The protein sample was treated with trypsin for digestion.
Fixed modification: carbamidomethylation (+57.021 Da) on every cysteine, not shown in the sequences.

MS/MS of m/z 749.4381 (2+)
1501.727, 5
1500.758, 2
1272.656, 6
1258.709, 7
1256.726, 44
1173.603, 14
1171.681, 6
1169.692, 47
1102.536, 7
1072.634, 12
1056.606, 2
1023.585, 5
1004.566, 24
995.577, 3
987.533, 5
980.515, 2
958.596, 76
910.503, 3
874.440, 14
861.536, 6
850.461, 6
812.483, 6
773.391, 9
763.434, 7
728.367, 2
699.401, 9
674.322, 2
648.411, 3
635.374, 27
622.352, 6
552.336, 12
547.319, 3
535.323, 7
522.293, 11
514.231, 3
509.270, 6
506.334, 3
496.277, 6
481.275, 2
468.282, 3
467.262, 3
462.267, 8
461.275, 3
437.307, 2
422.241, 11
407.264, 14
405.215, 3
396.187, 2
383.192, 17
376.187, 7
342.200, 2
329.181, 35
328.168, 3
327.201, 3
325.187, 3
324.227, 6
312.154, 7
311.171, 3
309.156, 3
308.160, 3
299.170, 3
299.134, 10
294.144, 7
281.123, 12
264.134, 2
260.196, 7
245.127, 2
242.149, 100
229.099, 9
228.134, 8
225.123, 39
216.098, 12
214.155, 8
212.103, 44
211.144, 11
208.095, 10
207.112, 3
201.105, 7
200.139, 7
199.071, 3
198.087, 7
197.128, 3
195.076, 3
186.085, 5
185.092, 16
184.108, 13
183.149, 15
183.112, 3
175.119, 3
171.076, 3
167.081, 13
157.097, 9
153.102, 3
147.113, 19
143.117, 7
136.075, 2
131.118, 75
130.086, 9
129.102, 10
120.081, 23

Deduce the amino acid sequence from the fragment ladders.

For the precursor at m/z 749.4381 in charge state 2+, the neutral mass is 1496.862 Da.

From a start of water plus a proton (19.018), the y ions read from the C-terminal end:
y1 147.113: +128.095 = K
y2 260.196: +113.083 = L/I
y3 407.264: +147.068 = F
y4 522.293: +115.029 = D
y5 635.374: +113.081 = L/I
y7 861.536: +226.162 = maybe L/I + L/I
y8 958.596: +97.060 = P
y9 1072.634: +114.038 = N
y10 1169.692: +97.058 = P
y11 1256.726: +87.034 = S
Final y -> MH+: 241.14 = a gap, perhaps L/I + Q

b ladder, starting at 1.007 for a proton, read from the N-terminus:
b2 242.149: +241.142 = a gap, perhaps L/I + Q
b3 329.181: +87.032 = S

From these steps alone: (241.142 Da)SPNP(226.162 Da)LDFLK. Leu and Ile weigh the same, so both are written L.

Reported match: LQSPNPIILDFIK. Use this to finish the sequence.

Gap 241.142 -> LQ (241.143)
Gap 226.162 -> II (226.168)
Calculated mass 1496.860 Da; observed 1496.862 Da.

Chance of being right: 99%
Ions assigned: {"120.081": "imm. F", "129.102": "y1-H2O", "130.086": "y1-NH3", "147.113": "y1", "157.097": "int. SP-CO", "167.081": "int. SP-H2O", "183.149": "int. PI-CO", "184.108": "int. PN-CO", "185.092": "int. SP", "198.087": "int. QS-H2O", "211.144": "int. PI", "212.103": "int. PN", "214.155": "a2", "216.098": "int. QS", "225.123": "b2-NH3", "242.149": "b2", "260.196": "y2", "281.123": "int. SPN-H2O", "299.134": "int. SPN", "309.156": "int. PNP", "311.171": "b3-H2O", "312.154": "b3-NH3", "324.227": "int. PII", "325.187": "int. NPI", "329.181": "b3", "342.200": "int. ILD", "376.187": "int. LDF", "396.187": "int. SPNP", "407.264": "y3", "422.241": "int. PNPI", "437.307": "int. PIIL", "522.293": "y4", "535.323": "int. PNPII", "552.336": "int. PIILD", "635.374": "y5", "648.411": "int. PNPIIL", "699.401": "int. PIILDF", "861.536": "y7", "958.596": "y8", "1072.634": "y9", "1169.692": "y10", "1256.726": "y11"}